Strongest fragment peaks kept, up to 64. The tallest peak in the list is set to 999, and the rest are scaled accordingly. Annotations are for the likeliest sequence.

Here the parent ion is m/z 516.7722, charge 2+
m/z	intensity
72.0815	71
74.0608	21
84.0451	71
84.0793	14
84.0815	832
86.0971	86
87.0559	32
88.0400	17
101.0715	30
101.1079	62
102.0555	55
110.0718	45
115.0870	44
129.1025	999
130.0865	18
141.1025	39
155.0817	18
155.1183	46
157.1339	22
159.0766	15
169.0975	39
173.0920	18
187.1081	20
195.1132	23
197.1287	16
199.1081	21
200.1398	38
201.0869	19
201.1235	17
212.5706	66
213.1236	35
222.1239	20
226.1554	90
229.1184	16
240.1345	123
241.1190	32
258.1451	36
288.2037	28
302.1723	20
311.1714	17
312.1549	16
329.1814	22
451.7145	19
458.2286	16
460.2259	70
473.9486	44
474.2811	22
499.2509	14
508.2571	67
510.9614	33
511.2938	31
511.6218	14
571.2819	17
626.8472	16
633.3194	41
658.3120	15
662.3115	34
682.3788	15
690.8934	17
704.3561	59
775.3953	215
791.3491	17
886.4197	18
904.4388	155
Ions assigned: [(74.0608, "imm(T)"), (84.0451, "imm(E-H2O)"), (84.0815, "imm(K-NH3)"), (86.0971, "imm(L/I)"), (88.0400, "imm(D)"), (101.1079, "a(1)"), (102.0555, "imm(E)"), (240.1345, "b(2)-H2O"), (241.1190, "b(2)-NH3"), (258.1451, "b(2)"), (288.2037, "y(2)"), (311.1714, "b(3)-H2O"), (312.1549, "b(3)-NH3"), (329.1814, "b(3)"), (508.2571, "precursor-NH3 2+"), (633.3194, "y(5)"), (704.3561, "y(6)"), (775.3953, "y(7)"), (886.4197, "y(8)-H2O"), (904.4388, "y(8)")]
Best match: KEAADTERL (prob. 98%)
Mods: none; Mass error: +4.9 ppm; Bonds covered: 5 of 8; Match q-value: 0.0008; Protein's organism: Homo sapiens; Neutral mass: 1031.530 Da; Residues whose order the peaks leave open: D5-E7, R8-L9

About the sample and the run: The sample originates from Homo sapiens. Recorded for this sample: strain: HAP1; material: cultured cells; extract: HLA class I immunopeptides (W6/32 immunoprecipitation). Note that the peptides were measured with no protease digestion. Acquired on Q Exactive HF with HCD.